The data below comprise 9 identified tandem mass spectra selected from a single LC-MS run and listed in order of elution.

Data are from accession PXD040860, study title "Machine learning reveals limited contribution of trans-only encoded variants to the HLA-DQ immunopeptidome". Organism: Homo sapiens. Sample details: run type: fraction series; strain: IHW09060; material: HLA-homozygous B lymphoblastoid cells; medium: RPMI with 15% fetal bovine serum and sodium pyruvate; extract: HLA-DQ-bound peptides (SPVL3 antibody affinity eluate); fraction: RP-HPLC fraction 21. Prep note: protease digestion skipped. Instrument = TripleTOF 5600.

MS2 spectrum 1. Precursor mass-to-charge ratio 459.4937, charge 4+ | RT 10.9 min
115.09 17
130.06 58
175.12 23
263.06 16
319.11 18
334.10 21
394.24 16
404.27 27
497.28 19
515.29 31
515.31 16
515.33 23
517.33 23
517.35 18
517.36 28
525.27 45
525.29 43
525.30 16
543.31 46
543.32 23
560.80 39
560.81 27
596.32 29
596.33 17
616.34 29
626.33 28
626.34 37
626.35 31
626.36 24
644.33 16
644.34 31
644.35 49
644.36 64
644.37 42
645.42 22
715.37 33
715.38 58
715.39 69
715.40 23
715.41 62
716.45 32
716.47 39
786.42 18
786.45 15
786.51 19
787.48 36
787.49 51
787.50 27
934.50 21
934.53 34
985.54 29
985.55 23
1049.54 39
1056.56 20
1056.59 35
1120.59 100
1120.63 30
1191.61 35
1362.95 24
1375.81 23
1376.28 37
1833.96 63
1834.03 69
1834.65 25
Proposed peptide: LRSWTAADM[Oxidation]AAQITKR
Estimated probability: 99%
Explained peaks: y1+ = 175.12; y3+ = 404.27; y4+ = 517.35; y5+ = 645.42; y6+ = 716.45; y7+ = 787.48; y7++ = 394.24; y8+ = 934.53; y9+ = 1049.54; y9++ = 525.27; y10+ = 1120.59; y10++ = 560.80; y11+ = 1191.61; y11++ = 596.32; b4+ = 543.31; b5+ = 644.35; b6+ = 715.38; b7+ = 786.42; y9-CH4SO+ = 985.54; y10-CH4SO+ = 1056.59; b4-H2O+ = 525.29; b5-H2O+ = 626.34; a4+ = 515.31

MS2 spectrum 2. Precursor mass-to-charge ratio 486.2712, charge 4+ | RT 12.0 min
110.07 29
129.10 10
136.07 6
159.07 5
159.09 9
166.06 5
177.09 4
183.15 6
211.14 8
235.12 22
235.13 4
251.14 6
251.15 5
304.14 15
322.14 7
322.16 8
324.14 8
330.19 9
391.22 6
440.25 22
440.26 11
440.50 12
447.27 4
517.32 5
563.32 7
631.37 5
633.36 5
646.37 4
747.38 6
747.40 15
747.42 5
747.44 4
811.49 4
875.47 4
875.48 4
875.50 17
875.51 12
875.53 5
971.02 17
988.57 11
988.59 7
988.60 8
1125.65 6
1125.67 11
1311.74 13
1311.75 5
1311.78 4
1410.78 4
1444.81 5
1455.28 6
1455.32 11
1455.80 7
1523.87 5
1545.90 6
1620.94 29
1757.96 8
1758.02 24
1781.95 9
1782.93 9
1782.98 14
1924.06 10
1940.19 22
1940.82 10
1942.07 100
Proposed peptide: SPHPLVWHLKTERLATG
Estimated probability: 99%
Explained peaks: y2+ = 177.09; y5+ = 517.32; y6+ = 646.37; y7+ = 747.40; y8+ = 875.50; y9+ = 988.57; y9+++ = 330.19; y10+ = 1125.65; y10++ = 563.32; y11+ = 1311.74; y12+ = 1410.78; y13+ = 1523.87; y14+ = 1620.94; y15+ = 1757.96; y15++++ = 440.25; b3+ = 322.16; b6+ = 631.37; y2-H2O+ = 159.07; b3-H2O+ = 304.14; p+ = 1942.07; internal HPLV = 447.27; internal PLVWH = 633.36; y15++++ M+1 = 440.50

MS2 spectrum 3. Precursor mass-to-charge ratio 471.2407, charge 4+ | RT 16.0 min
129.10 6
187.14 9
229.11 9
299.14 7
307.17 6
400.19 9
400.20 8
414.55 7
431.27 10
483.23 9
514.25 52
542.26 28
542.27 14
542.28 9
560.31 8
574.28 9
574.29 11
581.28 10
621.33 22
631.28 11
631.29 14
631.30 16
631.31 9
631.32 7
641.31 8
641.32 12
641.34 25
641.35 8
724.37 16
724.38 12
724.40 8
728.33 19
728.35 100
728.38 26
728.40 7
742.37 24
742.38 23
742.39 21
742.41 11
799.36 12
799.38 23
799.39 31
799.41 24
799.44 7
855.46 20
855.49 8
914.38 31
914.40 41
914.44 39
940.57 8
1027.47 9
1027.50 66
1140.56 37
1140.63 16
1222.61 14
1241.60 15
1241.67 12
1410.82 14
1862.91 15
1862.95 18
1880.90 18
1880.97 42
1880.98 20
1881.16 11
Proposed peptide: SKYYVTIIDAPGHRDF
Estimated probability: 99%
Explained peaks: y4+ = 574.28; y5+ = 631.29; y6+ = 728.35; y7+ = 799.38; y7++ = 400.20; y8+ = 914.40; y9+ = 1027.50; y9++ = 514.25; y10+ = 1140.56; y11+ = 1241.60; y11++ = 621.33; y11+++ = 414.55; b4+ = 542.26; b5+ = 641.34; b6+ = 742.38; b7+ = 855.46; b9++ = 542.28; b6-H2O+ = 724.37; internal ID = 229.11

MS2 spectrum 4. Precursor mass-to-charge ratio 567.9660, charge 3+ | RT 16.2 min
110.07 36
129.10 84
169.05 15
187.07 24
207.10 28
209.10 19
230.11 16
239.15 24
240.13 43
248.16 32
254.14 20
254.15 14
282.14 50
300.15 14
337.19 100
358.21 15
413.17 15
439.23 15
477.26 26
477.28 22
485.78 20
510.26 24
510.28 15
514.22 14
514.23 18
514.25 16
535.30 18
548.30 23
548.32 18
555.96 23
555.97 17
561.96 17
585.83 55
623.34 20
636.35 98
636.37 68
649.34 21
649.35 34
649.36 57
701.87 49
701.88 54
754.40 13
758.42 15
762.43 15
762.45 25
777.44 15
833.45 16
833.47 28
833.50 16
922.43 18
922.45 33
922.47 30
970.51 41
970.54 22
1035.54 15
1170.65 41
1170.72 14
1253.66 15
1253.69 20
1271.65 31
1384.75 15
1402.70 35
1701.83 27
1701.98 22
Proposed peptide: EGLMTTVHAITATQKT
Estimated probability: 99%
Explained peaks: y2+ = 248.16; y4+ = 477.26; y4++ = 239.15; y5+ = 548.30; y6+ = 649.35; y7+ = 762.43; y8+ = 833.47; y9+ = 970.54; y9++ = 485.78; y10++ = 535.30; y11+ = 1170.65; y11++ = 585.83; y12+ = 1271.65; y12++ = 636.35; y13+ = 1402.70; y13++ = 701.87; y14++ = 758.42; b2+ = 187.07; b3+ = 300.15; y3-H2O+ = 358.21; y12-H2O+ = 1253.69; y13-H2O+ = 1384.75; b3-H2O+ = 282.14; b4-H2O+ = 413.17; b5-H2O+ = 514.23; b9-H2O+ = 922.45; b10-H2O+ = 1035.54; p-H2O+++ = 561.96; internal HA = 209.10; internal TQ = 230.11; internal TTVH = 439.23; immonium H = 110.07

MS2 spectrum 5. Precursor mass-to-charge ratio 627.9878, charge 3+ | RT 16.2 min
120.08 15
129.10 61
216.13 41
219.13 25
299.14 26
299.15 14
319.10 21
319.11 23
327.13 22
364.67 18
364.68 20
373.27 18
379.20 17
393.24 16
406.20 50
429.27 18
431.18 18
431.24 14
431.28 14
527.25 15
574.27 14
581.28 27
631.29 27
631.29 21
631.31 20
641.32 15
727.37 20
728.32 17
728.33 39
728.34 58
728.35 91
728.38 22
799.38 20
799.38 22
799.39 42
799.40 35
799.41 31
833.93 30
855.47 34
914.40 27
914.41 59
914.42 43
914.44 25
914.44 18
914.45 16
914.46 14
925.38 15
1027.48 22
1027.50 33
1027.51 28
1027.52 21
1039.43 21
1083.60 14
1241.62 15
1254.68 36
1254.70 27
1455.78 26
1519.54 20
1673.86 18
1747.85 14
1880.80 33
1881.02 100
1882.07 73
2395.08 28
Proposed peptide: SKYYVTIIDAPGHRDF
Estimated probability: 99%
Explained peaks: y4+ = 574.27; y5+ = 631.29; y6+ = 728.34; y6++ = 364.68; y7+ = 799.38; y8+ = 914.41; y9+ = 1027.50; y11+ = 1241.62; y14++ = 833.93; b2+ = 216.13; b3+ = 379.20; b5+ = 641.32; b7+ = 855.47; b9+ = 1083.60; internal YYVT = 527.25

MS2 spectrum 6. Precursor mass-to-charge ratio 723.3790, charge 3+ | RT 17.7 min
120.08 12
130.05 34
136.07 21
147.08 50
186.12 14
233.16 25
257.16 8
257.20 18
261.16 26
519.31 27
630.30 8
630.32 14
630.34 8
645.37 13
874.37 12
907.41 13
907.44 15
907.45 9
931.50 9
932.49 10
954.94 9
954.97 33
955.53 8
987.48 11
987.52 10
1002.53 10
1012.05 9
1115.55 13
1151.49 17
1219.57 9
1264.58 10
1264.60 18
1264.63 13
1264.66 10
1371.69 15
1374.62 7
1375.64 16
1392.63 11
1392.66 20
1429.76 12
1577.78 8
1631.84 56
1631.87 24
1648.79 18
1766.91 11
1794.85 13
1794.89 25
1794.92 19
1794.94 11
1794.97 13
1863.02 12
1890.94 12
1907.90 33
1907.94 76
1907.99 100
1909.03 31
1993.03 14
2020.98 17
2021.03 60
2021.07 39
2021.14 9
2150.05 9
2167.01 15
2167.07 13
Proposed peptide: IFAGKQLEDGRTLSDYNIQ
Estimated probability: 90%
Explained peaks: y1+ = 147.08; y17+ = 1907.94; b2+ = 261.16; b6+ = 645.37; b9+ = 1002.53; b13+ = 1429.76; b15+ = 1631.84; b16+ = 1794.89; b17++ = 954.97; y1-NH3+ = 130.05; y11-NH3+ = 1264.58; y12-H2O+ = 1392.63; b17-H2O+ = 1890.94; a2+ = 233.16; a16+ = 1766.91; internal AGK = 257.16; immonium F = 120.08; immonium Y = 136.07

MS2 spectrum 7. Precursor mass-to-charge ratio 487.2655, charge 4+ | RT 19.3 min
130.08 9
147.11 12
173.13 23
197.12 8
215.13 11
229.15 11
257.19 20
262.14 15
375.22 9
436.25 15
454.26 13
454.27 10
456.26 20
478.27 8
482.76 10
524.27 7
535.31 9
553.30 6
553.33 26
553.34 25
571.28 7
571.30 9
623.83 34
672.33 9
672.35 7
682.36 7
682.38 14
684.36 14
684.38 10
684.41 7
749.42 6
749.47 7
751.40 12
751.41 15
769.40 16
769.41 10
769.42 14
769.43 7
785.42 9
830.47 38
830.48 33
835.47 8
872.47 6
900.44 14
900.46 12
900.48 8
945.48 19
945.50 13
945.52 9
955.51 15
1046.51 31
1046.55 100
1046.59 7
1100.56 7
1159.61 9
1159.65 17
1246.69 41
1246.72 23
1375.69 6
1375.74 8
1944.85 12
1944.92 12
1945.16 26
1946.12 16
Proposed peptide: EIKTVESITDIRADIDK
Estimated probability: 99%
Explained peaks: y1+ = 147.11; y2+ = 262.14; y3+ = 375.22; y7+ = 830.47; y8+ = 945.50; y9+ = 1046.55; y10+ = 1159.65; y11+ = 1246.69; y11++ = 623.83; y12+ = 1375.69; b8+ = 900.48; y1-NH3+ = 130.08; y10-H2O++ = 571.30; b4-H2O+ = 454.27; b5-H2O+ = 553.33; b6-H2O+ = 682.38; b7-H2O+ = 769.41; b12-H2O++ = 684.38; a2+ = 215.13; p-H2O++++ = 482.76; internal DIRA = 456.26

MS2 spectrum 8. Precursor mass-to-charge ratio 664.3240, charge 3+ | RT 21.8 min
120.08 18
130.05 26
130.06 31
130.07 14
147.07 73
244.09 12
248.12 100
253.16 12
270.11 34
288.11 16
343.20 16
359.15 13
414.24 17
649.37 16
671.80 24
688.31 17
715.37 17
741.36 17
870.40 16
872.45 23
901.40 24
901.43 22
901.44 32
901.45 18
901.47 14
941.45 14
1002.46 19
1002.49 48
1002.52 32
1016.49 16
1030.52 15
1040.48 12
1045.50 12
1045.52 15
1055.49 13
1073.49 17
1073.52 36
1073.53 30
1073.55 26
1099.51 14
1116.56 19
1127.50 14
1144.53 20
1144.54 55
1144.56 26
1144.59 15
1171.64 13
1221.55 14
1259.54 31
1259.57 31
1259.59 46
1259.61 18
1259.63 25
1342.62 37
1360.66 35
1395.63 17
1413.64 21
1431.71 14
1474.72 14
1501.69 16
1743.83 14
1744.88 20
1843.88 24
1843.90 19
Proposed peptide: NEDLRSWTAADTAAQITQ
Estimated probability: 99%
Explained peaks: y1+ = 147.07; y2+ = 248.12; b2+ = 244.09; b7+ = 901.43; b8+ = 1002.46; b9+ = 1073.49; b10+ = 1144.54; b11+ = 1259.57; b12+ = 1360.66; b16+ = 1743.83; b16++ = 872.45; y1-NH3+ = 130.05; y3-H2O+ = 343.20; y7-NH3+ = 715.37; y11-NH3+ = 1073.52; y12-NH3+ = 1259.59; y14-H2O+ = 1501.69; b9-H2O+ = 1055.49; b10-NH3+ = 1127.50; b12-H2O+ = 1342.62; b12-H2O++ = 671.80; b13-H2O+ = 1413.64; a9+ = 1045.50; a10+ = 1116.56; internal ADT-H2O = 270.11; internal ADT = 288.11; internal TAAD = 359.15; internal AQIT = 414.24

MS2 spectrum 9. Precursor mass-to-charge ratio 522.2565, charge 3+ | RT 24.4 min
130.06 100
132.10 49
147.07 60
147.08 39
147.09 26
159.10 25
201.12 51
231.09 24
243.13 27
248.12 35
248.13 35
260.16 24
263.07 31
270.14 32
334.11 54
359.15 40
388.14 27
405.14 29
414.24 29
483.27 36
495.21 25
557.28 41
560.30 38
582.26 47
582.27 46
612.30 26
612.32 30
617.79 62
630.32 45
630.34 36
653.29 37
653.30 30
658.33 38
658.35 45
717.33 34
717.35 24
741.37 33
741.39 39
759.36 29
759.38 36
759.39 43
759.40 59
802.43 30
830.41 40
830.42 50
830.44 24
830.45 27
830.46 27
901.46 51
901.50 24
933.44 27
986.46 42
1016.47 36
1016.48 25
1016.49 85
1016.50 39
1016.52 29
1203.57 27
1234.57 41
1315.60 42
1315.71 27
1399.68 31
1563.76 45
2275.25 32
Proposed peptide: DLRSWTAADM[Oxidation]AAQI
Estimated probability: 99%
Explained peaks: y1+ = 132.10; y2+ = 260.16; b5+ = 658.33; b6+ = 759.38; b7+ = 830.42; b8+ = 901.46; b9+ = 1016.48; b10++ = 582.26; b11+ = 1234.57; b11++ = 617.79; b12++ = 653.30; b13++ = 717.33; y2-NH3+ = 243.13; b6-H2O+ = 741.37; a2+ = 201.12; a5+ = 630.34; a7+ = 802.43; internal ADM[Oxidation] = 334.11; internal TAAD = 359.15